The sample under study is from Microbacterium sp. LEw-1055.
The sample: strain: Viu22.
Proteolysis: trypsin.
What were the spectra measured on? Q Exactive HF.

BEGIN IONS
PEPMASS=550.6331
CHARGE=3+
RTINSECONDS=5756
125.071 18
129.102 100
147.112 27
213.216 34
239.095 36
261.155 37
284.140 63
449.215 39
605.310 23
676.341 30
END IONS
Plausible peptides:
1. IPWVHLDIAGVGMNK (confidence 90%)
Mods: none | Monoisotopic mass: 1648.8759 Da | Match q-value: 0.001 | Neutral mass: 1648.877 Da | Stretches of unproven order: I1-I8, G10-V11, G12-M13
What each peak is: 129.102 (y1-H2O+), 147.112 (y1+), 261.155 (y2+), 449.215 (y4+), 605.310 (y6+), 676.341 (y7+)